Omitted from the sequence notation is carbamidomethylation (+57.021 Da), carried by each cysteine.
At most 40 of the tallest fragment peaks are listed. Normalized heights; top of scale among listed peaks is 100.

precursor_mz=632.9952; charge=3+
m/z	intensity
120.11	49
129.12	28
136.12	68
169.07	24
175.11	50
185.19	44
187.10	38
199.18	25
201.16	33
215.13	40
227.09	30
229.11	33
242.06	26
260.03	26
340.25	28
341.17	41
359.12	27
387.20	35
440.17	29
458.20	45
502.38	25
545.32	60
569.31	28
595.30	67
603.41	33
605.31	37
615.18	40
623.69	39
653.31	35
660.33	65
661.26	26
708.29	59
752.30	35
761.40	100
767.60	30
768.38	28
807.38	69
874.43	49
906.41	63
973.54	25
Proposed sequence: EFGYAQVEVLTDSALVR 98%
Mods: none | Chemical formula: C85H133N21O28 | Backbone bonds with an ion: 8 of 16 | Order not shown by the fragments: E1-E8, L15-V16
What each peak is:
y7: 761.40
immonium Y: 136.12
y6: 660.33
y5: 545.32
y1: 175.11
y8: 874.43
immonium F: 120.11
y4: 458.20
y3: 387.20
y4-H2O: 440.17
b2-NH3: 260.03
y6 iso1: 661.26
y9: 973.54

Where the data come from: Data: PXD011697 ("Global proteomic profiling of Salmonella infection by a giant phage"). The sample originates from Salmonella phage SPN3US. Sample details: material: cells; medium: M9CA medium with glucose. For digestion, trypsin was used. Instrument = Orbitrap Fusion Lumos. Low-resolution MS/MS; allow 0.5 m/z on fragment masses.